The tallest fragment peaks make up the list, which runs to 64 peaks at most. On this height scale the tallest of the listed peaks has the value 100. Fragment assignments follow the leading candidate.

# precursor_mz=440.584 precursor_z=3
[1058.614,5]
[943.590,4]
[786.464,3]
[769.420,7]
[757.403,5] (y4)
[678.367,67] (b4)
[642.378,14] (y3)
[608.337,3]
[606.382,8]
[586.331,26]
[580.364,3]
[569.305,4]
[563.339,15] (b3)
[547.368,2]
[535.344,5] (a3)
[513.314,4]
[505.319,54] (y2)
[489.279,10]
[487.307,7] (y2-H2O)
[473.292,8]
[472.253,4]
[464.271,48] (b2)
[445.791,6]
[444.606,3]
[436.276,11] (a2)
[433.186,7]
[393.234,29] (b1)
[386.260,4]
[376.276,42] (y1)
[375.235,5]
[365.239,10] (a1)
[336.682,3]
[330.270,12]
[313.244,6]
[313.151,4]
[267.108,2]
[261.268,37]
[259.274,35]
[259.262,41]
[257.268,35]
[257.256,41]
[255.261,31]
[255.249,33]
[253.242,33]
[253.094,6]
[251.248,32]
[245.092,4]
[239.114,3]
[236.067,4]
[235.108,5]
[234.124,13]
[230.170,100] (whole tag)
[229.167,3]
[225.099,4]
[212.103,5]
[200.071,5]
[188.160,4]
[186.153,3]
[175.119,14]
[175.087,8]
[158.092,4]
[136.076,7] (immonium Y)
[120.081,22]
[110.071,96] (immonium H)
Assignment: [TMT6plex]-YAVDHEK[TMT6plex] (0.99)
Monoisotopic mass: 1318.7287 Da | Cleavages seen: 6 of 6 | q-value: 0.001 | Precursor neutral mass: 1318.730 Da | Residues the ladder does not order: none

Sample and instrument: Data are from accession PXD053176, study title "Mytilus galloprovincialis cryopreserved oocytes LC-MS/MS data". The sample comes from Mytilus galloprovincialis. The study tests how two cryoprotectants, dimethyl sulfoxide and ethylene glycol, affect Mediterranean mussel oocytes, either alone with flash freezing or followed by monitored slow freezing, against seawater controls. Oocytes from four females were split into five treatments. The 20 samples were TMT-labelled and pooled, so each run holds a mix of conditions. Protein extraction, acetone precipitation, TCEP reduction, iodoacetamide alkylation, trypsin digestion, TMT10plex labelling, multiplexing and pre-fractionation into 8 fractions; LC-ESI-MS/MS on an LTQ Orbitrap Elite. Conditions of this sample: material: oocytes; multiplexed conditions: seawater control, DMSO 1.5 M, ethylene glycol 1.5 M, each cryoprotectant with flash freezing or monitored slow freezing; fraction: 3. Peptides were produced with trypsin as the protease. Instrument = LTQ Orbitrap Elite.